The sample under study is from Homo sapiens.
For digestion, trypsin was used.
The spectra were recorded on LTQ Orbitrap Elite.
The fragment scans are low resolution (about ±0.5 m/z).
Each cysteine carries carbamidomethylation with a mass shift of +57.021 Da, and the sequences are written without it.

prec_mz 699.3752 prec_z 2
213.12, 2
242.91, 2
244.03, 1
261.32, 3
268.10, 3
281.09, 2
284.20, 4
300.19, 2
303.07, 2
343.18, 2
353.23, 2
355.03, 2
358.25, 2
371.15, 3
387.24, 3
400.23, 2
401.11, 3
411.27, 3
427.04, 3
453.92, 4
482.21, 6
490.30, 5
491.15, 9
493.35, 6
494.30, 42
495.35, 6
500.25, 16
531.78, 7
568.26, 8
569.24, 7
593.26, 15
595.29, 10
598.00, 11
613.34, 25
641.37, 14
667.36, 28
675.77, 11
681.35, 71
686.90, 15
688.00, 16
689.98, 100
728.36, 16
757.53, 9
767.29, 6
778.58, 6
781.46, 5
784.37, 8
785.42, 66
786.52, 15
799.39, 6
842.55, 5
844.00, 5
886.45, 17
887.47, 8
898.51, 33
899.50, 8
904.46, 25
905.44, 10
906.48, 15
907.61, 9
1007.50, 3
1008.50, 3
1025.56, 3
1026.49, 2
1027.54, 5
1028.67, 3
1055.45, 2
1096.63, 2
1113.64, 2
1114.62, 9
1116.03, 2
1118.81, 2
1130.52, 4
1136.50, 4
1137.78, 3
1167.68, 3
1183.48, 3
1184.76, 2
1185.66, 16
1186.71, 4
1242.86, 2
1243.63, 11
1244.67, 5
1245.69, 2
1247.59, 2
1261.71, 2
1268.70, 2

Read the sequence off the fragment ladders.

The 2+ precursor ion, m/z 699.3752, has neutral mass 1396.736 Da.

Take water plus a proton (19.018) as the start and read the y series from the C-terminus:
y(n) 268.10: +249.08 = an unread stretch
y(n) 494.30: +226.20 = tentatively E + P, or L/I + L/I, order unknown
y(n) 641.37: +147.07 = perhaps F, or M(+15.99)
y(n) 728.36: +86.99 = S
y(n) 785.42: +57.06 = G
y(n) 898.51: +113.09 = L/I
y(n) 1027.54: +129.03 = E
y(n) 1114.62: +87.08 = S
y(n) 1185.66: +71.04 = A
End of the y ladder to MH+: 212.08 = tentatively D + P, or L/I + V, order unknown

b ladder as read from the N-terminus, with a proton (1.007) as the base:
b(n) 284.20: +283.19 = tentatively P + W, order unknown
b(n) 371.15: +86.95 = S
b(n) 500.25: +129.10 = E
b(n) 613.34: +113.09 = L/I
b(n) 757.53: +144.19 = tentatively G + S, order unknown
b(n) 904.46: +146.93 = perhaps F, or M(+15.99)
b(n) 1130.52: +226.06 = tentatively E + P, or L/I + L/I, order unknown
b(n) 1243.63: +113.11 = L/I
From the last b ion to the whole peptide (MH+, less water): 136.10 = an unread stretch

Putting the steps together: [212.08]ASELGS[146.93][226.06]L[136.10]. This is not a full sequence. Leu and Ile weigh the same, so both are written L.

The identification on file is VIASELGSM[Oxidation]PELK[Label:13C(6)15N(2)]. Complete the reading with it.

212.08 Da is VI, whose residues add up to 212.152.
146.93 Da is M[Oxidation], whose residues add up to 147.035.
226.06 Da is PE, whose residues add up to 226.095.
136.10 Da is K[Label:13C(6)15N(2)], whose residues add up to 136.109.
Peptide mass: 1396.736 Da (calculated).

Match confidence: 99%
Matched peaks: 689.98 [parent-H2O++], 785.42 [y7], 494.30 [y4], 898.51 [y8], 904.46 [b9], 613.34 [b6], 886.45 [b9-H2O], 728.36 [y6], 500.25 [b5], 1185.66 [y11], 593.26 [y11++], 786.52 [y7 isotope], 641.37 [y5], 1243.63 [b12], 905.44 [b9 isotope], 595.29 [b6-H2O], 1114.62 [y10], 757.53 [b8], 899.50 [y8 isotope], 887.47 [b9-H2O isotope], 482.21 [b5-H2O], 495.35 [y4 isotope], 1244.67 [b12 isotope], 1027.54 [y9], 284.20 [b3], 1130.52 [b11], 1186.71 [y11 isotope], 268.10 [y2], 1167.68 [y11-H2O], 371.15 [b4], 1028.67 [y9 isotope], 1096.63 [y10-H2O], 353.23 [b4-H2O]